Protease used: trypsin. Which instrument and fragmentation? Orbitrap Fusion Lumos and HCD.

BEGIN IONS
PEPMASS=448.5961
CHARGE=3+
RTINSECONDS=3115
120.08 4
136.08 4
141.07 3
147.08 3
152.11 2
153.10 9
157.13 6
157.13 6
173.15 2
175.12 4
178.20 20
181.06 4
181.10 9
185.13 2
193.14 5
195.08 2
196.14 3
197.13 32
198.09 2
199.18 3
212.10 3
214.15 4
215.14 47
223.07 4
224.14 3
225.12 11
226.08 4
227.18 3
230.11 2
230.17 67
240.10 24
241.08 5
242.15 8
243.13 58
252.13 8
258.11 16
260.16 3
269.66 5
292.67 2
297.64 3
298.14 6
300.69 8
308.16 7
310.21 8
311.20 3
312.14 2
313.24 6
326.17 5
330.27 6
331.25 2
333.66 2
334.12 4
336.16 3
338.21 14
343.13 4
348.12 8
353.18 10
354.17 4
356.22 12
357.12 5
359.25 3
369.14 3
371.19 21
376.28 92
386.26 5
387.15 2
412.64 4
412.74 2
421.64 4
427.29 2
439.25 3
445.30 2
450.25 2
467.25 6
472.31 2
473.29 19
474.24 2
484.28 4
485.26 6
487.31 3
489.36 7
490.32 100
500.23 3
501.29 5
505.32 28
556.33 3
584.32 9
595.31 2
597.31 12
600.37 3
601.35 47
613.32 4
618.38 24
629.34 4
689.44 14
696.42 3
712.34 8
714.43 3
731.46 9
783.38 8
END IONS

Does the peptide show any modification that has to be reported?
Yes. Mods: a TMT 6/10/11-plex tag on K9.

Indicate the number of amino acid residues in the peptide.
9 residues in total.

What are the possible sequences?
ELIEQLQNK(tmt)
Certainty: 0.98

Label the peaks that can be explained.
y1 376.28, y2 490.32, y3 618.38, y4 731.46, b2 243.13, b3 356.22, b4 485.26, b5 613.32, y1-NH3 359.25, y2-H2O 472.31, y2-NH3 473.29, y3-H2O 600.37, y3-NH3 601.35, y4-NH3 714.43, b2-H2O 225.12, b3-H2O 338.21, b4-H2O 467.25, b5-H2O 595.31, a2 215.14, LI-CO internal 199.18, QL-CO internal 214.15, LI internal 227.18, EQ-CO internal 230.11, EQ-H2O internal 240.10, QL internal 242.15, EQ internal 258.11, IEQ-H2O internal 353.18, IEQ internal 371.19, LIEQ internal 484.28, whole tag 230.17

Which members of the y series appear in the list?
y1, y2, y3 and y4.

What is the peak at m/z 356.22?
That's b3 at m/z 356.22, in other words the first 3 residues (ELI), charge 1+.

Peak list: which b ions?
b2, b3, b4 and b5.

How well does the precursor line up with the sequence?
The theoretical m/z is 448.5959, which gives an error of +0.4 ppm.